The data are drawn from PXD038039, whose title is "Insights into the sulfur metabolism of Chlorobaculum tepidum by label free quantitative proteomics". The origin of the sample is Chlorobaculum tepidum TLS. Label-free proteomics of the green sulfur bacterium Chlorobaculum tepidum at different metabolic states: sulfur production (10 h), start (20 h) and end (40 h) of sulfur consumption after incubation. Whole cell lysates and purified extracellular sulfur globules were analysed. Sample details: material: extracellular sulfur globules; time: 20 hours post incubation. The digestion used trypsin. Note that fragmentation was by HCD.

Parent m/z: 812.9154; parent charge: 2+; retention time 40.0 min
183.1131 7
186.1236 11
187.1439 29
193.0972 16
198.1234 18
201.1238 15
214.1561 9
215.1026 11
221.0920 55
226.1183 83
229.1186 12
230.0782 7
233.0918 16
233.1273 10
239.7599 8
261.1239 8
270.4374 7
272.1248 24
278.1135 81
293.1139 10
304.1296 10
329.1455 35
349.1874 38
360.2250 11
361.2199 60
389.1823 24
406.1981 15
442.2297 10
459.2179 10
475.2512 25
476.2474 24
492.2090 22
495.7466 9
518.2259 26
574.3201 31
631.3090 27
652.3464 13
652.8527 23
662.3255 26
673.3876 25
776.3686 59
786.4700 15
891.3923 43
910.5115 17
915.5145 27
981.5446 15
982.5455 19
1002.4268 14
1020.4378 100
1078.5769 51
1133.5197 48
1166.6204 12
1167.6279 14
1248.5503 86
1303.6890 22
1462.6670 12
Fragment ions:
ion	m/z
b_3-H2O	304.1296
y_3	360.2250
y_4	475.2512
y_5	574.3201
y_11^2+	652.3464
y_6	673.3876
y_7	786.4700
y_8	915.5145
y_9	1078.5769
y_11	1303.6890
Proposed peptides:
1. ASYPQYELVVDNVK (high, 99%)
Theoretical neutral mass: 1623.8144 Da | Error: +1.1 ppm | Matched intensity: 16% | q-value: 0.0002 | Precursor neutral mass: 1623.816 Da
Likely also present: YGGVDIEDNWDSVR/2 at m/z 812.87, with b_2 221.0920, b_3 278.1135, y_3 361.2199, y_4 476.2474, b_5 492.2090, y_5 662.3255, y_6 776.3686, y_7 891.3923, y_8 1020.4378, y_9 1133.5197, y_10 1248.5503